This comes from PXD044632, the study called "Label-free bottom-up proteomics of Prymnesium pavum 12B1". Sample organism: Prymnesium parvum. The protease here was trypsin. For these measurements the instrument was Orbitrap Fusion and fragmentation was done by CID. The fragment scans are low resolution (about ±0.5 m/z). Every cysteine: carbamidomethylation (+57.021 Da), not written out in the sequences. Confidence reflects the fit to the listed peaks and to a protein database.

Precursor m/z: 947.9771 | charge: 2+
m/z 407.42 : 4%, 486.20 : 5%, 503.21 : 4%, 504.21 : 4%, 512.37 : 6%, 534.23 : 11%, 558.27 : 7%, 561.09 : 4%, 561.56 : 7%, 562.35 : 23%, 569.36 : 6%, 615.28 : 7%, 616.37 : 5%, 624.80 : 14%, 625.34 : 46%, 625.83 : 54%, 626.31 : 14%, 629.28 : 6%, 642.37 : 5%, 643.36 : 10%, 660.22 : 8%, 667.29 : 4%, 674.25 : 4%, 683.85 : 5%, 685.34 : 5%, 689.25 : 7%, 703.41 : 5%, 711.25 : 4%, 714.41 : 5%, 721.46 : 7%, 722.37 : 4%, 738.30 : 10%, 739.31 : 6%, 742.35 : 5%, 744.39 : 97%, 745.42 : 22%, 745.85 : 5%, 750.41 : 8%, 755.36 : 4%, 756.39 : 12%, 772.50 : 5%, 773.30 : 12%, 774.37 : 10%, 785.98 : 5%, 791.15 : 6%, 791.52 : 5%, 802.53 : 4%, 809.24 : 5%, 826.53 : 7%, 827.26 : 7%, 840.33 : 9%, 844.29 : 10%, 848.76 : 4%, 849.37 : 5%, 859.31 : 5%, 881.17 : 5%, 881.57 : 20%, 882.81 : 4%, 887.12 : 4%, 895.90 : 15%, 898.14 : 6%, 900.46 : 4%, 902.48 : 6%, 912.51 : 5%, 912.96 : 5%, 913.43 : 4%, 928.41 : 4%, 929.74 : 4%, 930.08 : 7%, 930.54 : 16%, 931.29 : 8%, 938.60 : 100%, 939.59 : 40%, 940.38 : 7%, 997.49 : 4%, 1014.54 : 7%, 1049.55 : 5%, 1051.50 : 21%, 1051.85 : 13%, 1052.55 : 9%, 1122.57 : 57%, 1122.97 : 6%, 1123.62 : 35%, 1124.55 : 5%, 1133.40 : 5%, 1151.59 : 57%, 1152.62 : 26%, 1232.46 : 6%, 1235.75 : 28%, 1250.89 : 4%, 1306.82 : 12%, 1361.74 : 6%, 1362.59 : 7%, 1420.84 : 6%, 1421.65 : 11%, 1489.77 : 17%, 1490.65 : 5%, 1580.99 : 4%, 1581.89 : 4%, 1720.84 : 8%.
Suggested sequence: TNVCGGAIALGHPLGASGSR
ID confidence: high
Competing matches: -
Elemental formula: C78H131N27O26S; Mass error: -4.4 ppm; Matched intensity: 53%; Bond coverage: 13 of 19; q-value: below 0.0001
Interpreted peaks:
504.21 → a5
534.23 → y6
624.80 → b13^2
629.28 → y7-H2O
642.37 → b7-H2O
643.36 → b7-NH3
660.22 → b7
744.39 → y8
755.36 → b8-H2O
756.39 → b8-NH3
773.30 → b8
826.53 → b9-H2O
827.26 → b9-NH3
840.33 → y18^2
844.29 → b9
881.57 → y9
938.60 → y10
939.59 → y10 M+1
997.49 → b11-NH3
1014.54 → b11
1051.50 → y11
1122.57 → y12
1151.59 → b12
1152.62 → b12 M+1
1235.75 → y13
1306.82 → y14
1361.74 → b14
1420.84 → y16
1489.77 → b16
1490.65 → b16 M+1
1720.84 → b19